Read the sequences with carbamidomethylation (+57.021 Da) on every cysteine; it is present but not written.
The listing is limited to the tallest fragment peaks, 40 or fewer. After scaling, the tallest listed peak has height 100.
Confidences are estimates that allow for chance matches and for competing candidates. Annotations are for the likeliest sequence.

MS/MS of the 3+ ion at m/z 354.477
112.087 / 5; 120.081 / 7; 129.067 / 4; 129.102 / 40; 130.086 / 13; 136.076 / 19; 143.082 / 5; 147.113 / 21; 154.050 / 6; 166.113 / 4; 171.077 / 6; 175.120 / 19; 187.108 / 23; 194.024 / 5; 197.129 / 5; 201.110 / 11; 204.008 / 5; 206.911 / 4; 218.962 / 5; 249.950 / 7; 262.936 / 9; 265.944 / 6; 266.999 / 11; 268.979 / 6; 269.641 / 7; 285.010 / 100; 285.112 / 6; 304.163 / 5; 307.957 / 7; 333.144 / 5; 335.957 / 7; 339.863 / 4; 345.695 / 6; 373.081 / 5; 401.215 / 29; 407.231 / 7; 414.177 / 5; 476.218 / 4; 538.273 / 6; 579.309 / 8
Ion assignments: 175.12 y1 +R; 304.16 y2 +E; 401.22 y3 +P; 201.11 y3²⁺; 538.27 y4 +H; 269.64 y4²⁺; 414.18 y6²⁺ +CE; 171.08 b2-CH4SO; 333.14 p-CH4SO³⁺; 112.09 Imm-R-NH3
Best match: SM[Oxidation]CEHPER, probability 0.99
Mods: oxidation on M2; Share of listed intensity explained: 21%; Bonds covered: 5 of 7; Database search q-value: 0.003; From protein: Transferrin (692564, O97158); Protein positions: 205-212; Cleavage: one end was not made by the enzyme

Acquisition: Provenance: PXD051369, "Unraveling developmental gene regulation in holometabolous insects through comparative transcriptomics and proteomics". Sample source (organism): Bombyx mori. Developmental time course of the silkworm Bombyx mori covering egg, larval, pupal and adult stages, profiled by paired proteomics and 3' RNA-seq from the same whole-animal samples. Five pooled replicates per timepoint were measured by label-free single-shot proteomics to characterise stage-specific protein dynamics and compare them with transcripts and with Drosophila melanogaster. Recorded for this sample: material: whole animal; time: pupa, day 3 post-pupation; stage: pupa. Protein digestion was performed with trypsin. Mass spectrometer: Orbitrap Exploris 480. Fragmentation method: HCD.